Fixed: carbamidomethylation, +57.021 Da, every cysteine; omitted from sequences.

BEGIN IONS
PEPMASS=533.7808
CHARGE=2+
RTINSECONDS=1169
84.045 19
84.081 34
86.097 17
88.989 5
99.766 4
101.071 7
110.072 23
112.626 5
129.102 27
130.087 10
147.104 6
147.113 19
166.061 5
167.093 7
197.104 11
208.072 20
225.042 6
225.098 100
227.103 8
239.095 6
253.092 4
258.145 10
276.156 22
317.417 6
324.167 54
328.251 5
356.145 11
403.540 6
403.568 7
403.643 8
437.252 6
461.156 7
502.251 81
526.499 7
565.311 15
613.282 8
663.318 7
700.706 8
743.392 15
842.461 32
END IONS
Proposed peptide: SHVLQPEEK
P(correct): 0.99
Mods: none; Monoisotopic mass: 1065.5455 Da; Explained intensity: 81%; Protein: Afg3-like protein 2 (M41 family) (A0A3Q0KS05); Organism: Schistosoma mansoni; Observed mass: 1065.547 Da
Fragment matches: 225.098 (b2), 502.251 (y4), 324.167 (b3), 84.081 (imm. K-NH3), 842.461 (y7), 129.102 (y1-H2O), 110.072 (imm. H), 276.156 (y2), 147.113 (y1), 84.045 (imm. E-H2O), 86.097 (imm. L/I), 565.311 (b5), 743.392 (y6), 197.104 (a2), 356.145 (internal PEE), 258.145 (y2-H2O), 130.087 (y1-NH3), 613.282 (y5-NH3), 227.103 (internal PE), 101.071 (imm. Q), 437.252 (b4)

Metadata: Derived from Schistosoma mansoni. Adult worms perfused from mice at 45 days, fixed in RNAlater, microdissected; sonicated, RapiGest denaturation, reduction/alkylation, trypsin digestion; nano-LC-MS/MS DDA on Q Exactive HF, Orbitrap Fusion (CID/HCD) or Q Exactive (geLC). Sample conditions: material: esophageal fragment; time: adult, 45 days after mouse infection. Proteins were proteolysed with trypsin.